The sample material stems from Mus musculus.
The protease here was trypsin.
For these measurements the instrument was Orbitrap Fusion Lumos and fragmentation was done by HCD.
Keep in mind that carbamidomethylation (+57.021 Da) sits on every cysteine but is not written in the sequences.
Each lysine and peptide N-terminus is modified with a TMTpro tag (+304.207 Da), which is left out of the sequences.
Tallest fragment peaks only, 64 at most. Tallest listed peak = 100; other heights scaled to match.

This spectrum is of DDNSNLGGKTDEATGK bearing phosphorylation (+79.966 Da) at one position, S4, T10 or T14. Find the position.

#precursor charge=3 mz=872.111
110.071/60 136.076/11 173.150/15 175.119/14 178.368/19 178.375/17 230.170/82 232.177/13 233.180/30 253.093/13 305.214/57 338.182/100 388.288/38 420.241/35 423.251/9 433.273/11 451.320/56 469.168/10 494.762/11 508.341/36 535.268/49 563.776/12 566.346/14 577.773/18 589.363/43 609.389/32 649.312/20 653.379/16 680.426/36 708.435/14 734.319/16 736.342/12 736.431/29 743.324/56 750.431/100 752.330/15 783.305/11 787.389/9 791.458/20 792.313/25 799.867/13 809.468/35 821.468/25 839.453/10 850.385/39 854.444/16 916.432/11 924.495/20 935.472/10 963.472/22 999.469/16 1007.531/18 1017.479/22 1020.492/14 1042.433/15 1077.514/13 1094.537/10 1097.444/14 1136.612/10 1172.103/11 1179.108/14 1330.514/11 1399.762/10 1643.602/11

Site = T10; peptide = DDNSNLGGKT[+79.9663]DEATGK. T10, not T14, is consistent with y3+ at 609.389, y4+ at 680.426 and y5+ at 809.468. Checked against b5+ at 850.385, b6+ at 963.472 and b7+ at 1020.492: T10 fits, no fit for S4.

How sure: firm
Peak annotations: whole tag 305.214 | b1+ 420.241 | y1+ 451.320 | y2+ 508.341 | b2+ 535.268 | y3+ 609.389 | b3+ 649.312 | y4+ 680.426 | b4+ 736.342 | y5-H2O+ 791.458 | y5+ 809.468 | parent-H3PO4+++ 839.453 | b5+ 850.385 | b11-H3PO4++ 854.444 | y6+ 924.495 | a6+ 935.472 | b6+ 963.472 | y7-H3PO4+ 1007.531 | b7+ 1020.492 | b8+ 1077.514